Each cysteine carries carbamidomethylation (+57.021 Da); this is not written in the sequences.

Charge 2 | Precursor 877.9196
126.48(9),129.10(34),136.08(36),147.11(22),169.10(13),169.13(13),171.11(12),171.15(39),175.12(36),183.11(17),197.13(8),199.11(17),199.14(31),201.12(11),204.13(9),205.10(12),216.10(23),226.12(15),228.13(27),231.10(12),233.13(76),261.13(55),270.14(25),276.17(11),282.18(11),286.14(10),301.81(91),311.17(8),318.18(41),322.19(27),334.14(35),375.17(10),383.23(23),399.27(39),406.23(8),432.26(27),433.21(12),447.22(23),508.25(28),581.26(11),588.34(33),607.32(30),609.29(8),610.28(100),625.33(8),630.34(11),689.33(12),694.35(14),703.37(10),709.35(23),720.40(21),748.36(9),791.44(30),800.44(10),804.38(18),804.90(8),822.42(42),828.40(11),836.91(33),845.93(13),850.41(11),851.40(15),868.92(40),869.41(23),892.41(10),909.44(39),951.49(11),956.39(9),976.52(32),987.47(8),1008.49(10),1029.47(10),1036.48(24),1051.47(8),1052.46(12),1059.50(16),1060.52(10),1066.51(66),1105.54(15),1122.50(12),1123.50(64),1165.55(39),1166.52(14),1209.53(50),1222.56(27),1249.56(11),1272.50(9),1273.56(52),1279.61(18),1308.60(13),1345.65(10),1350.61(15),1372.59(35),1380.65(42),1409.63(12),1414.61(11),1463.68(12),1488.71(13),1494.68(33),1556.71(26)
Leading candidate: TPALVSSDLM(ox)DYSPSR
Estimated probability: 0.90
Elemental formula: C74H119N19O28S
Mass error: +3.1 ppm
Bond coverage: 6 of 15
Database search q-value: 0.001
Precursor neutral mass: 1753.825 Da
Annotated peaks:
| m/z | ion |
|---|---|
| 1273.56 | y11 |
| 868.92 | p-H2O++ |
| 175.12 | y1 |
| 136.08 | Imm-Y |
| 1372.59 | y12 |
| 1556.71 | y14 |
| 270.14 | b3 |
| 383.23 | b4 |
| 869.41 | p-NH3++ |
| 199.11 | b2 |
| 1122.50 | y10-CH4SO |
| 171.11 | a2 |
| 609.29 | y5 |

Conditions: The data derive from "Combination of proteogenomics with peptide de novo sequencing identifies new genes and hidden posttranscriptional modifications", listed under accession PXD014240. Source species: Sordaria macrospora. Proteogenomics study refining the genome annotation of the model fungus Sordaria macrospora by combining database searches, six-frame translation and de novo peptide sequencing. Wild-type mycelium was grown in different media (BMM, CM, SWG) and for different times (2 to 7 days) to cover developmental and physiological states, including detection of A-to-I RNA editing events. The sample: strain: R19027 (wild type); genotype: wild type; genome: PRJNA391581; material: mycelium; time: 7 days; medium: BMM liquid medium; method: trypsin digestion, pH 8. Protease for the digest: trypsin.